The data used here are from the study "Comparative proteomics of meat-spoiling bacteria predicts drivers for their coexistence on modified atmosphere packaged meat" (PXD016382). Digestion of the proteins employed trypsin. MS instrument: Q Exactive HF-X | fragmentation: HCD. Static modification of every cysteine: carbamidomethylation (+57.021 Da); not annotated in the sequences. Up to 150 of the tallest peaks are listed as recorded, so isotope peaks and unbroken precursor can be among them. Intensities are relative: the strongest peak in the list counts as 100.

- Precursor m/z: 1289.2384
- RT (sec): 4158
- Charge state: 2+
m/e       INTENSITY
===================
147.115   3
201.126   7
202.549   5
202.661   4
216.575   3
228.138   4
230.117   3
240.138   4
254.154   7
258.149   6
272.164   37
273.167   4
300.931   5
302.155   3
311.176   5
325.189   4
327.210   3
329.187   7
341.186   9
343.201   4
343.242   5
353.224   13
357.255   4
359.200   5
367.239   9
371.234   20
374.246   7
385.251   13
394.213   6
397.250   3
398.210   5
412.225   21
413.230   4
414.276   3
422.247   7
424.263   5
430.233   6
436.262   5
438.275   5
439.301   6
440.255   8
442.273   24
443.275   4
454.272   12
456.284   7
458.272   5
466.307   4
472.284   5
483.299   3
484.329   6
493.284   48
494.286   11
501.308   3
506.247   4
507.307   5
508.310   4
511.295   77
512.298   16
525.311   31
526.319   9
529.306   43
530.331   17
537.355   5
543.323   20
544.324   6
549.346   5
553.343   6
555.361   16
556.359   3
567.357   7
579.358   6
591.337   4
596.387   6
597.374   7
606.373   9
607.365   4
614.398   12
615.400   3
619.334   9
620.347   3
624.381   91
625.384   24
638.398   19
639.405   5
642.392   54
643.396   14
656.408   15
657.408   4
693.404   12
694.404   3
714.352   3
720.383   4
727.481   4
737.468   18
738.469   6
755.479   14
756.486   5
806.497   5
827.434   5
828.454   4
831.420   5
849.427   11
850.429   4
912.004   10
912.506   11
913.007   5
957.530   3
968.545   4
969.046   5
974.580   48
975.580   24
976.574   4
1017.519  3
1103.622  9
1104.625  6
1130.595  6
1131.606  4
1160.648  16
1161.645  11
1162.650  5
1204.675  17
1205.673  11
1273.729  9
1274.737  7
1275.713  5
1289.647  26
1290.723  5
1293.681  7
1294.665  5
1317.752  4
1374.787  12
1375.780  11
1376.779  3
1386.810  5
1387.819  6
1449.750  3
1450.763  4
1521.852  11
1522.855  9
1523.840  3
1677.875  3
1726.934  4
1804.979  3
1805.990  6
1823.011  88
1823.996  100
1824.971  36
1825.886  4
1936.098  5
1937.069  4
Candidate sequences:
  SIAVSALIPGFFGITEPALYGVNLK, 0.99
Modified residues: none
Chemical formula: C123H193N27O33
Precursor mass error: +14.3 ppm
Order taken from the database: S1-I2, P9-F11, P17-A18, Y20-V22, N23-L24
Peak labels: 147.115 (y1) | 201.126 (b2) | 228.138 (int(NL)) | 240.138 (int(AVS-H2O)) | 254.154 (b3-H2O) | 258.149 (int(AVS)) | 272.164 (b3) | 273.167 (b3 iso1) | 302.155 (int(PGF)) | 327.210 (int(VNL)) | 329.187 (int(AVSA)) | 353.224 (b4-H2O) | 371.234 (b4) | 374.246 (y3) | 385.251 (int(SALI)) | 440.255 (b5-H2O) | 456.284 (y4-NH3) | 458.272 (b5) | 501.308 (a6) | 506.247 (int(PGFFG)) | 511.295 (b6-H2O) | 512.298 (b6-H2O iso1) | 529.306 (b6) | 614.398 (a7) | 615.400 (a7 iso1) | 619.334 (int(PGFFGI)) | 624.381 (b7-H2O) | 625.384 (b7-H2O iso1) | 642.392 (b7) | 643.396 (b7 iso1) | 693.404 (y6) | 694.404 (y6 iso1) | 727.481 (a8) | 737.468 (b8-H2O) | 738.469 (b8-H2O iso1) | 755.479 (b8) | 756.486 (b8 iso1) | 806.497 (y7) | 912.004 (y17^2+) | 912.506 (y17^2+ iso1) | 913.007 (y17^2+ iso2) | 968.545 (y18^2+) | 969.046 (y18^2+ iso1) | 974.580 (y9) | 975.580 (y9 iso1) | 1103.622 (y10) | 1104.625 (y10 iso1) | 1204.675 (y11) | 1205.673 (y11 iso1) | 1317.752 (y12) | 1374.787 (y13) | 1375.780 (y13 iso1) | 1376.779 (y13 iso2) | 1521.852 (y14) | 1522.855 (y14 iso1) | 1804.979 (y17-H2O) | 1805.990 (y17-NH3) | 1823.011 (y17) | 1936.098 (y18)